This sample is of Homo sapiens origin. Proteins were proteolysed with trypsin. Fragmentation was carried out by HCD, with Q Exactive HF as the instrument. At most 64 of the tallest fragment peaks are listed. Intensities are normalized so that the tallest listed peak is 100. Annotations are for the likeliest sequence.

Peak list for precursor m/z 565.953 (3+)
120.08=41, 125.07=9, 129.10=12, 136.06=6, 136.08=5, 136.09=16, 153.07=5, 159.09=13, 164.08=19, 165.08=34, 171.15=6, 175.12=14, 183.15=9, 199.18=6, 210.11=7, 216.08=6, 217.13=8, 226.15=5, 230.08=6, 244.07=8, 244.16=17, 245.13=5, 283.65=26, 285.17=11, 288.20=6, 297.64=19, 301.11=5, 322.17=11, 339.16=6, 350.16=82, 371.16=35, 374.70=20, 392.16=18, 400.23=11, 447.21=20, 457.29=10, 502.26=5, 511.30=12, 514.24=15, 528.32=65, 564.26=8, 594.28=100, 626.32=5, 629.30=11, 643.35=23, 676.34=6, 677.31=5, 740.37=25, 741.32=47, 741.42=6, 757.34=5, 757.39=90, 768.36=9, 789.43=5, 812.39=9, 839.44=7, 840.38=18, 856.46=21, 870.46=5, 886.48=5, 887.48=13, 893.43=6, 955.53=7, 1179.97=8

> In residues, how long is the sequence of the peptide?
Number of residues: 14.

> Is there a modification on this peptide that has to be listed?
Reportable modification: yes; an acetaldehyde adduct on the N-terminus and oxidation on M5.

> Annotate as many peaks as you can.
120.08 (imm(F)) | 129.10 (y1-H2O+) | 136.09 (a1+) | 159.09 (imm(W)) | 164.08 (b1+) | 217.13 (int(PF-CO)) | 226.15 (y2-H2O+) | 230.08 (int(ND)) | 244.16 (y2+) | 245.13 (int(PF)) | 285.17 (int(AGR)) | 297.64 (b4++) | 301.11 (int(NDA)) | 322.17 (a2+) | 350.16 (b2+) | 371.16 (b5++) | 392.16 (int(PFM(ox))) | 447.21 (b3+) | 457.29 (y4+) | 511.30 (y5-NH3+) | 528.32 (y5+) | 594.28 (b4+) | 626.32 (y6-NH3+) | 643.35 (y6+) | 740.37 (y7-NH3+) | 741.32 (b5+) | 757.39 (y7+) | 812.39 (a6+) | 839.44 (y8-NH3+) | 840.38 (b6+) | 856.46 (y8+) | 955.53 (y9+)

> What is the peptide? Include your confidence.
1. (+26)-HWPFM(ox)VVNDAGRPK: 90%

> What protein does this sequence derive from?
Heat shock cognate 71 kDa protein (HSPA8, P11142), residues 89 to 102.

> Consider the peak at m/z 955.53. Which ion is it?
The peak at m/z 955.53 is assigned to y9+, which represents the last 9 residues (VVNDAGRPK), charge 1+.

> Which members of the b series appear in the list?
b1, b2, b3, b4, b5 and b6.